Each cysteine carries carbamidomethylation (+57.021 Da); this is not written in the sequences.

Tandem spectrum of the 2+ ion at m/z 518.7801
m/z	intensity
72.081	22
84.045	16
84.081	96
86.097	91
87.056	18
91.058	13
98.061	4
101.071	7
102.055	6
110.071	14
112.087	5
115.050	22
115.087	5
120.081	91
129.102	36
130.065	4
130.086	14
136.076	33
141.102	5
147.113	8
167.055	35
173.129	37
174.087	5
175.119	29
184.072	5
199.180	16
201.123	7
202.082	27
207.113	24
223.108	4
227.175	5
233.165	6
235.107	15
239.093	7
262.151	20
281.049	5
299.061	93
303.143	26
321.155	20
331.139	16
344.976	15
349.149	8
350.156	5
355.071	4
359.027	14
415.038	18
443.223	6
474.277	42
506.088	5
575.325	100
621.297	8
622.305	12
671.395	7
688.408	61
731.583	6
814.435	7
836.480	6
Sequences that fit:
1. GGSFLTGK(gg)R: 99%
Modifications: a diglycine remnant of ubiquitin on K8
Formula: C44H73N15O14
Calculated mass: 1035.5461 Da
Protein: WD repeat-containing protein 7 (Wdr7, Q920I9)
Residues: 730-738
Organism: Mus musculus
Neutral mass: 1035.546 Da
Labelled peaks: {"y1": 175.119, "y3": 474.277, "y4": 575.325, "y5": 688.408, "b2": 115.050, "b3": 202.082, "b4": 349.149, "b3-H2O": 184.072, "b4-H2O": 331.139, "a2": 87.056, "a3": 174.087, "a4": 321.155, "int SF-CO": 207.113, "int SF": 235.107, "immonium L/I": 86.097, "immonium R-NH3": 112.087, "immonium F": 120.081}

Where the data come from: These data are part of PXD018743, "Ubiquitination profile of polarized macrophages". Sample species: Mus musculus. The sample: material: macrophages; treatment: lipopolysaccharide; extract: K-ε-GG ubiquitin remnant peptide enrichment. The digestion used trypsin. Recorded with HCD fragmentation (instrument: Q Exactive).